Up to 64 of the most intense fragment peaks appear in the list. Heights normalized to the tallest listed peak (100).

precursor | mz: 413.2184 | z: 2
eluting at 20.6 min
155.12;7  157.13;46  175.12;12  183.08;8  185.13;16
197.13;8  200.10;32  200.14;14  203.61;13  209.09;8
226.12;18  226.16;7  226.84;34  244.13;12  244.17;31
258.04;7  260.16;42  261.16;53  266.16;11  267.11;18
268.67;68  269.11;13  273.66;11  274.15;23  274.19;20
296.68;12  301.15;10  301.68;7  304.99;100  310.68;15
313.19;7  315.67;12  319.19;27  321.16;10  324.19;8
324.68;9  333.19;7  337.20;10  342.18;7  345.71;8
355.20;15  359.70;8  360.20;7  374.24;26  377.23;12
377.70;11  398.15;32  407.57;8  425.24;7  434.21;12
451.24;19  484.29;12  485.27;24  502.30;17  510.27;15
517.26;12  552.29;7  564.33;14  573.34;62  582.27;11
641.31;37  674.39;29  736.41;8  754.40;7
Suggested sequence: ALMHEPK
Assignment confidence: strong, 95%
PTMs: none
Formula: C36H60N10O10S
Precursor mass error: +1.0 ppm
Bonds covered: 4 of 6
Protein match: Uncharacterized ABC transporter ATP-binding protein YadG (yadG, P36879)
Taxon: Escherichia coli
Measured neutral mass: 824.422 Da
Residues whose order the peaks leave open: H4-E5, P6-K7
Explained peaks:
- a2, 157.13
- b2, 185.13
- y2-H2O, 226.16
- y2, 244.17
- y5++, 321.16
- y3-H2O, 355.20
- y6++, 377.70
- y4, 510.27
- b5, 582.27
- y5, 641.31
- y6, 754.40
Likely interfering peptide: HKANLTAQINK/3 at m/z 413.24, with y2 261.16, b2 266.16, b3 337.20, y3 374.24, b4 451.24, y4 502.30, b5 564.33, y5 573.34, y6 674.39, b7 736.41

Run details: The sample was sourced from Escherichia coli. The study asks how the T7 phage kinase (T7K, gene 0.7) counteracts bacterial defences, using phosphoproteomics of E. coli infected with wild-type T7 and kinase mutants, other phages, or carrying defence systems. The design includes uninfected controls, kinase knockout and catalytic-dead T7 mutants, time courses, and three biological replicates per infection state. Recorded for this sample: material: cells. Digested with trypsin. The fragmentation method was HCD.